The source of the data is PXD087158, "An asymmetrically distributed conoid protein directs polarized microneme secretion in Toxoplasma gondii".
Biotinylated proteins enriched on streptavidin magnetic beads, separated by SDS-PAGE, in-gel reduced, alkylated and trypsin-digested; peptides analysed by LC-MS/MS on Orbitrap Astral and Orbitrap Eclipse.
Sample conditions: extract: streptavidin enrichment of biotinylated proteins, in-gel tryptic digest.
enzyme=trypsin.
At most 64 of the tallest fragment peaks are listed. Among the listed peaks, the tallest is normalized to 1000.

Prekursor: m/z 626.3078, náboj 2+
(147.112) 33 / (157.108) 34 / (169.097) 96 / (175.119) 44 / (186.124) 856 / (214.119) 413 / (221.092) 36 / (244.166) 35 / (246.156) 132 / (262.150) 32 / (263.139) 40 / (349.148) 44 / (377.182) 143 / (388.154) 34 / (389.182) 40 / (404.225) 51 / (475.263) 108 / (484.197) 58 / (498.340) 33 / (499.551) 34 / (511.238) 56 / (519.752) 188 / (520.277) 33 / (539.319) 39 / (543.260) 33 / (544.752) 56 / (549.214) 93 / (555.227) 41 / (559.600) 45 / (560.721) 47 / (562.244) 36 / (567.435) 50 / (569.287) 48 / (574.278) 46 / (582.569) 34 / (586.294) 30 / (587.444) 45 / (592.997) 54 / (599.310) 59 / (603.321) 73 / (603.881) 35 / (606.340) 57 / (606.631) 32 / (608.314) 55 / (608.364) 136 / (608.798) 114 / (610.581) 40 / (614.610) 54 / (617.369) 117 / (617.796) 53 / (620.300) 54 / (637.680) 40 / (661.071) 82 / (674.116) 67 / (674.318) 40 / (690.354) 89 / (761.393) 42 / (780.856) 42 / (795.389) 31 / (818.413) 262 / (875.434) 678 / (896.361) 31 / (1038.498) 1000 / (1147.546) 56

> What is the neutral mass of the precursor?
(m/z − 1.00728) × 2 = 1250.601 Da.

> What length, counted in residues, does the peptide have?
The peptide has 12 residues.

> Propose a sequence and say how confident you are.
NVYGGASQATQR
Match confidence: high
Other candidates: none found

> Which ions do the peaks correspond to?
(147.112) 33 [none] / (157.108) 34 [y1-H2O] / (169.097) 96 [none] / (175.119) 44 [y1] / (186.124) 856 [a2] / (214.119) 413 [b2] / (221.092) 36 [internal YG] / (244.166) 35 [none] / (246.156) 132 [none] / (262.150) 32 [none] / (263.139) 40 [internal VY] / (349.148) 44 [none] / (377.182) 143 [b3] / (388.154) 34 [none] / (389.182) 40 [none] / (404.225) 51 [y3] / (475.263) 108 [y4] / (484.197) 58 [none] / (498.340) 33 [none] / (499.551) 34 [none] / (511.238) 56 [y10-NH3(2+)] / (519.752) 188 [y10(2+)] / (520.277) 33 [none] / (539.319) 39 [none] / (543.260) 33 [none] / (544.752) 56 [none] / (549.214) 93 [none] / (555.227) 41 [none] / (559.600) 45 [none] / (560.721) 47 [none] / (562.244) 36 [none] / (567.435) 50 [none] / (569.287) 48 [y11(2+)] / (574.278) 46 [none] / (582.569) 34 [none] / (586.294) 30 [y5-NH3] / (587.444) 45 [none] / (592.997) 54 [none] / (599.310) 59 [none] / (603.321) 73 [y5] / (603.881) 35 [none] / (606.340) 57 [none] / (606.631) 32 [none] / (608.314) 55 [none] / (608.364) 136 [none] / (608.798) 114 [none] / (610.581) 40 [none] / (614.610) 54 [none] / (617.369) 117 [none] / (617.796) 53 [parent-NH3(2+)] / (620.300) 54 [none] / (637.680) 40 [none] / (661.071) 82 [none] / (674.116) 67 [none] / (674.318) 40 [none] / (690.354) 89 [y6] / (761.393) 42 [y7] / (780.856) 42 [none] / (795.389) 31 [none] / (818.413) 262 [y8] / (875.434) 678 [y9] / (896.361) 31 [none] / (1038.498) 1000 [y10] / (1147.546) 56 [none]

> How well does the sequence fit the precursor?
By calculation the m/z is 626.3075, which means an error of +0.5 ppm.

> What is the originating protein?
Uncharacterized protein (TGME49_264890, S8EZD2), residues 296 to 307.

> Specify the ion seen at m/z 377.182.
The peak at m/z 377.182 comes from b3, that is, the first 3 residues (NVY), charge 1+.